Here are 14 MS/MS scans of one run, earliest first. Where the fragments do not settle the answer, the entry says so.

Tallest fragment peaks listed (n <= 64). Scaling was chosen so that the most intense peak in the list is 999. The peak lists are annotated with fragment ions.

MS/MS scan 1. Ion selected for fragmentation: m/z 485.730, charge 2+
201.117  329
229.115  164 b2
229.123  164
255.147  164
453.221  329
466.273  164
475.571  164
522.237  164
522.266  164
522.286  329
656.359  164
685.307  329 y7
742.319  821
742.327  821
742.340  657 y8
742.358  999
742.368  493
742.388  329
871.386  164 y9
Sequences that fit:
#1 VEGYGSSSGK - fairly confident, 90%
Monoisotopic mass: 969.4403 Da | Precursor neutral mass: 969.445 Da | Order not shown by the fragments: Y4-K10

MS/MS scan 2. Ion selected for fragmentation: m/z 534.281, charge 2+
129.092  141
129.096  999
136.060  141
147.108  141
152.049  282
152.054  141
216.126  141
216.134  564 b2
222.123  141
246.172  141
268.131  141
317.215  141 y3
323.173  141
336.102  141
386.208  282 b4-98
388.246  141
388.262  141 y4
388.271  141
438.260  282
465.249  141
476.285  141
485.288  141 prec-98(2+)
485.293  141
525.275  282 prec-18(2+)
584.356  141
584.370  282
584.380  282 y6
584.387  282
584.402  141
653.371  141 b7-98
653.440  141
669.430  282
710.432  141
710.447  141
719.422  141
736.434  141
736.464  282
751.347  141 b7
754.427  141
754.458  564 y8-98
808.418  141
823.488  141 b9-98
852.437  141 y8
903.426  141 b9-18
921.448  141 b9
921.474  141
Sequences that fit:
#1 SKTS[+79.9663]PVAAVK - leaning, 80%
#2 SKT[+79.9663]SPVAAVK - doubtful, 20%
The site of the modification is ambiguous.
Taxon: Chlamydomonas reinhardtii | Precursor neutral mass: 1066.547 Da

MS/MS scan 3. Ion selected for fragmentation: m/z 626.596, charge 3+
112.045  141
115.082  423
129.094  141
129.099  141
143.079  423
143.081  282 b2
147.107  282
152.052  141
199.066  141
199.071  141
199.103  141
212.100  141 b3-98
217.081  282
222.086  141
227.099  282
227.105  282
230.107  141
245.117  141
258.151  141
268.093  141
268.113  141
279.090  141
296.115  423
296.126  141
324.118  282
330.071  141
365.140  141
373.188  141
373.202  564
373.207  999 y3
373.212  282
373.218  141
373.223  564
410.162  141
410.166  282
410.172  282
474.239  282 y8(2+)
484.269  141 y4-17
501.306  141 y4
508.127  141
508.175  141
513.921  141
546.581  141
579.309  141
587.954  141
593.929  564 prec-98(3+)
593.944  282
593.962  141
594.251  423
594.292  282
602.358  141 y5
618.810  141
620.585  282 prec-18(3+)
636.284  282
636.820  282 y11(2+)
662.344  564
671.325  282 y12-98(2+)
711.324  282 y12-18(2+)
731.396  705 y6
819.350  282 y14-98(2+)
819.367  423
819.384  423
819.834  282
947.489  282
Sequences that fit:
#1 AAS[+79.9663]ES[+79.9663]PEVSEETKPEK - confident, 98%
Monoisotopic mass: 1876.7381 Da | Taxon: Chlamydomonas reinhardtii | Precursor neutral mass: 1876.766 Da | Order not shown by the fragments: S3-S5, P6-V8, S9-E10, P14-K16

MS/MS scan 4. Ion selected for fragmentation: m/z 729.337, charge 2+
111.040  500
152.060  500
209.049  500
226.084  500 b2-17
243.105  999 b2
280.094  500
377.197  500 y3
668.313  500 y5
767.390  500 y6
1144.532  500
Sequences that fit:
#1 NQAETM[+15.9949]VYQTEK - fairly confident, 90%
Monoisotopic mass: 1456.6504 Da | Precursor neutral mass: 1456.659 Da | Order not shown by the fragments: N1-Q2, A3-M6, Y8-Q9, T10-K12

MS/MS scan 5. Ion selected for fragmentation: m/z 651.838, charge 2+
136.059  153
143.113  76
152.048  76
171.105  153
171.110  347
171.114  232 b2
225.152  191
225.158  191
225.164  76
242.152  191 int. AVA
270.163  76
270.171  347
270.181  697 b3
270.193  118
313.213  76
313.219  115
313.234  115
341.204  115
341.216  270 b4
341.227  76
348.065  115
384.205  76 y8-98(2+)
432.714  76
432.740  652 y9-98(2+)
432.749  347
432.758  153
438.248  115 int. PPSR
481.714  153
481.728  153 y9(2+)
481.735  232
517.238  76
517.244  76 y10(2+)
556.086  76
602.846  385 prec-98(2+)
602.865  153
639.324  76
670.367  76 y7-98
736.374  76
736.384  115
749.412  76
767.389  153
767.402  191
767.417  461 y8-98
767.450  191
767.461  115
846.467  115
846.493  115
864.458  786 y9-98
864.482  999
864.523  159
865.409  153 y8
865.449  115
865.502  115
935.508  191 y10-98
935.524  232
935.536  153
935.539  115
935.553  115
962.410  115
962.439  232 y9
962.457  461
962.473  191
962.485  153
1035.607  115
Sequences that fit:
#1 VAVAPPSRPGS[+79.9663]GK - tentative, 50%
#2 VAVAPPS[+79.9663]RPGSGK - tentative, 40%
The site of the modification is ambiguous.
Taxon: Chlamydomonas reinhardtii | Precursor neutral mass: 1301.661 Da

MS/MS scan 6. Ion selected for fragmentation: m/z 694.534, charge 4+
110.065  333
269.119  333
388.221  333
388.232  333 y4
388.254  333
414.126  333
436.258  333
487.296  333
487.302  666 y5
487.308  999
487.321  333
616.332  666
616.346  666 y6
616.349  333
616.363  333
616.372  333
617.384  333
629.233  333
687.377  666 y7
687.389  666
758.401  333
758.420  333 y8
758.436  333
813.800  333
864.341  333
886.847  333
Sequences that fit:
#1 HS[+79.9663]GTGQAGM[+15.9949]HSYDSDNEM[+15.9949]AAEVAAAR - doubtful, 30%
#2 HSGTGQAGM[+15.9949]HS[+79.9663]YDSDNEM[+15.9949]AAEVAAAR - doubtful, 10%
#3 HSGTGQAGM[+15.9949]HSYDS[+79.9663]DNEM[+15.9949]AAEVAAAR - doubtful, 10%
#4 HSGT[+79.9663]GQAGM[+15.9949]HSYDSDNEM[+15.9949]AAEVAAAR - doubtful, 10%
The site of the modification is ambiguous.
Precursor neutral mass: 2774.107 Da

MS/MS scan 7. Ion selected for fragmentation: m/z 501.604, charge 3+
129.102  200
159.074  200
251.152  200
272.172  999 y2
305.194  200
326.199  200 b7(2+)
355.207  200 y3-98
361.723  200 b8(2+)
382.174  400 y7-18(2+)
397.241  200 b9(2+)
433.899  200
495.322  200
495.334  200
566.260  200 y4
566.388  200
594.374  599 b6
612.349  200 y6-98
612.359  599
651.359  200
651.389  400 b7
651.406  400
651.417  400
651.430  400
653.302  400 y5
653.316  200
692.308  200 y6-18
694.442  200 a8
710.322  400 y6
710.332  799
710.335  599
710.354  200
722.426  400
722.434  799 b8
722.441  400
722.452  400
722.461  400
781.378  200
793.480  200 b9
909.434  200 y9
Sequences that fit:
#1 RPLAGVGAAGSLT[+79.9663]PR - confident, 99%
Monoisotopic mass: 1501.7766 Da | Taxon: Chlamydomonas reinhardtii | Precursor neutral mass: 1501.790 Da | Order not shown by the fragments: R1-V6, L12-T13, P14-R15

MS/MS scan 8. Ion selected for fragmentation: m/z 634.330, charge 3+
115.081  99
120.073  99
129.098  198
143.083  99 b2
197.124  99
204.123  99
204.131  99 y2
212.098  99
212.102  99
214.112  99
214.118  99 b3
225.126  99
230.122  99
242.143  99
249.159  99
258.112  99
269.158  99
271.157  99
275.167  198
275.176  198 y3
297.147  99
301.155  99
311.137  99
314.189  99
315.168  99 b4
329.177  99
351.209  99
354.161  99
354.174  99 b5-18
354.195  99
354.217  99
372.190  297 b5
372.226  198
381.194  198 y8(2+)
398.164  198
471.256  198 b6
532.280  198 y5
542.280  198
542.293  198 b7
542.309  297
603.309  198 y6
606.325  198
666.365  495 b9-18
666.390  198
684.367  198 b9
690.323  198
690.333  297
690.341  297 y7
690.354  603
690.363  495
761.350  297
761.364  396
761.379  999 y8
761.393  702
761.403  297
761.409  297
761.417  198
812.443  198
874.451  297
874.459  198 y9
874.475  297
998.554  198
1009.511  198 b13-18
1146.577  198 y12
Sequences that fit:
#1 AAATGVAAAAGSQLASAQEAGK - confident, 99%
Monoisotopic mass: 1899.9650 Da | Taxon: Chlamydomonas reinhardtii | Precursor neutral mass: 1899.968 Da | Order not shown by the fragments: G11-Q13, Q18-E19, G21-K22

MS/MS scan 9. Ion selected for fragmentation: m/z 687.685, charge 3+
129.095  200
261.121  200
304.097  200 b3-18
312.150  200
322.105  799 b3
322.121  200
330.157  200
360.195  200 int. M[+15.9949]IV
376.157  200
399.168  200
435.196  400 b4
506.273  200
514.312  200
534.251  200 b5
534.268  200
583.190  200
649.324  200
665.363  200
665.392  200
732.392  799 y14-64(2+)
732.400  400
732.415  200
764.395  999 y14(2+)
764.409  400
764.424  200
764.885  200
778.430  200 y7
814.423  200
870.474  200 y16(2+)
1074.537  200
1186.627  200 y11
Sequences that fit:
#1 SSM[+15.9949]IVPPM[+15.9949]IGHTIGVYNGR - fairly confident, 90%
Monoisotopic mass: 2060.0183 Da | Taxon: Chlamydomonas reinhardtii | Precursor neutral mass: 2060.033 Da | Order not shown by the fragments: S1-M3, P6-M8, I9-T12, I13-R19

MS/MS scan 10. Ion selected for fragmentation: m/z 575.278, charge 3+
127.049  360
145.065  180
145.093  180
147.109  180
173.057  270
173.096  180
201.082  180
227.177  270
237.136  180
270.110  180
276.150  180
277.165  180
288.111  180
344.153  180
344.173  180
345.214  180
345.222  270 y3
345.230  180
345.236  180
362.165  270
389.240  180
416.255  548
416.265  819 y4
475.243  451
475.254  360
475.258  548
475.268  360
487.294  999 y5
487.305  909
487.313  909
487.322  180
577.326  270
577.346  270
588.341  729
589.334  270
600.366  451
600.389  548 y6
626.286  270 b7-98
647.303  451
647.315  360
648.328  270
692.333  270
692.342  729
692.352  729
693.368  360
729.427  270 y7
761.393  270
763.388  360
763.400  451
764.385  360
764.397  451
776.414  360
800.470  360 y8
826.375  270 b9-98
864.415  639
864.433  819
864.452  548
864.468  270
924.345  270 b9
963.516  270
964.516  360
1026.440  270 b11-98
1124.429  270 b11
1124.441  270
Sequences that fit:
#1 AAS[+79.9663]PSTEAEAELAAVAR - tentative, 55%
#2 AASPS[+79.9663]TEAEAELAAVAR - doubtful, 20%
#3 AASPST[+79.9663]EAEAELAAVAR - doubtful, 15%
The site of the modification is ambiguous.
Taxon: Chlamydomonas reinhardtii | Precursor neutral mass: 1722.812 Da
Probably co-isolated: GDPTYLIVTADSTIEK (3+), giving 173.057 = b2; 270.110 = b3; 577.326 = y5; 692.352 = y6; 763.388 = y7

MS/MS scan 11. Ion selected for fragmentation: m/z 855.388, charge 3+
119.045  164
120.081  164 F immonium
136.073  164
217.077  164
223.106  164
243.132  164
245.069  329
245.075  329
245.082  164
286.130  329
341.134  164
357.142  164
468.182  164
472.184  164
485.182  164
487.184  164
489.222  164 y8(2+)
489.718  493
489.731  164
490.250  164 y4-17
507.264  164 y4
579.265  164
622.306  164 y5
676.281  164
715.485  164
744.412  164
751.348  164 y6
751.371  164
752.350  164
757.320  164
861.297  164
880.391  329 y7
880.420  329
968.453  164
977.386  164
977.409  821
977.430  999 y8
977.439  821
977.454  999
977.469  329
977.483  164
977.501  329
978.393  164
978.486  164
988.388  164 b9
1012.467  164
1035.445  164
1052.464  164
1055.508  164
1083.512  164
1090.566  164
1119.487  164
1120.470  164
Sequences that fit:
#1 VADDEDDDLLEDELPEEDQFGR - fairly confident, 90%
Monoisotopic mass: 2563.0722 Da | Taxon: Chlamydomonas reinhardtii | Precursor neutral mass: 2563.142 Da | Order not shown by the fragments: V1-L9, L10-L14, Q19-R22

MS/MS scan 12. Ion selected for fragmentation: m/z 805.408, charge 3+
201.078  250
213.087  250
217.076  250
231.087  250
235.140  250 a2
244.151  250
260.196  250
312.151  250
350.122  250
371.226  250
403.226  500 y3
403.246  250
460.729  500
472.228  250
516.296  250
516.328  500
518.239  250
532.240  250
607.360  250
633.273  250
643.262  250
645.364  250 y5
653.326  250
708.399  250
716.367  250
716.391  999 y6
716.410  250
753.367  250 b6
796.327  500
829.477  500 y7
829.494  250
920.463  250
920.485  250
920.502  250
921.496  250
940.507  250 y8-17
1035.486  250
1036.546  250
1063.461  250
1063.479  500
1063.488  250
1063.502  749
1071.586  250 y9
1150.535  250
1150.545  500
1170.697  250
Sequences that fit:
#1 VYNQFTEQFSVNQLAEIVER - fairly confident, 90%
Monoisotopic mass: 2413.1914 Da | Taxon: Chlamydomonas reinhardtii | Precursor neutral mass: 2413.202 Da | Order not shown by the fragments: V1-T6, E7-V11, N12-Q13, E16-I17, V18-R20

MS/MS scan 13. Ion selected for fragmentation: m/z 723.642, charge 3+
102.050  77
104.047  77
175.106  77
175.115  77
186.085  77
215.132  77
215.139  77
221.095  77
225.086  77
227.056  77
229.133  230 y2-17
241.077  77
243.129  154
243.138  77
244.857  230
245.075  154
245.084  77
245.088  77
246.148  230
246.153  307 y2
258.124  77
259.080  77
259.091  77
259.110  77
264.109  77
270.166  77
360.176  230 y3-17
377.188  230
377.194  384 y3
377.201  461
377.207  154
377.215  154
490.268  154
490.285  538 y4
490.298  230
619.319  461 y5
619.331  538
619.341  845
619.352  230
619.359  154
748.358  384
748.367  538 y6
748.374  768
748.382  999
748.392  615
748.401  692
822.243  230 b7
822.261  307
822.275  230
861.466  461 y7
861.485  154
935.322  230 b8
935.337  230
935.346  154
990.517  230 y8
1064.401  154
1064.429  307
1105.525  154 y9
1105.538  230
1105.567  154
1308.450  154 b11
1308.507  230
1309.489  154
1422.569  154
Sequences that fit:
#1 DASHS[+79.9663]EDLEDELEELMAR - tentative, 55%
#2 DAS[+79.9663]HSEDLEDELEELMAR - tentative, 45%
The site of the modification is ambiguous.
Taxon: Chlamydomonas reinhardtii | Precursor neutral mass: 2167.904 Da

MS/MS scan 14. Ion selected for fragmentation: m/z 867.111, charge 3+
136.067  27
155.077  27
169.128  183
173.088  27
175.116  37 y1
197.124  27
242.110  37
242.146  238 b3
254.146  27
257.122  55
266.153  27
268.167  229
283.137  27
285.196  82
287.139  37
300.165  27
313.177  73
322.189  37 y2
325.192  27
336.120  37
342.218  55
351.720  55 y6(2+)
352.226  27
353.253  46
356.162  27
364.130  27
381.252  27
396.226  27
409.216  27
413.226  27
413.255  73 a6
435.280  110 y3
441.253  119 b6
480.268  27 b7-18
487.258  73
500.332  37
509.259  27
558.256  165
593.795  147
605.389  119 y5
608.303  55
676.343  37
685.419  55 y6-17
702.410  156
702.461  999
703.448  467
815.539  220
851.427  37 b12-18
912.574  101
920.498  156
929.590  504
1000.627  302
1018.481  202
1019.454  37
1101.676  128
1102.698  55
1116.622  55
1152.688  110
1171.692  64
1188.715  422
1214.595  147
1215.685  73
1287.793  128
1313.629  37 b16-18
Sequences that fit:
#1 AGLAGAGGSGGLS[+79.9663]PVVS[+79.9663]TANLPGLLFR - doubtful, 35%
#2 AGLAGAGGS[+79.9663]GGLS[+79.9663]PVVSTANLPGLLFR - doubtful, 20%
#3 AGLAGAGGSGGLS[+79.9663]PVVST[+79.9663]ANLPGLLFR - doubtful, 20%
#4 AGLAGAGGS[+79.9663]GGLSPVVS[+79.9663]TANLPGLLFR - doubtful, 5%
The site of the modification is ambiguous.
Precursor neutral mass: 2598.311 Da

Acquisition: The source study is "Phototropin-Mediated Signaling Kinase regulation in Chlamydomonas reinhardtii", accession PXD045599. The sample was taken from Chlamydomonas reinhardtii. Phosphoproteomics of Chlamydomonas reinhardtii wild type and phototropin mutant cells to find kinases in the phototropin signaling pathway. Cells were dark acclimated and then exposed to blue light. Peptides were generated by digestion with trypsin. Measured on TripleTOF 5600.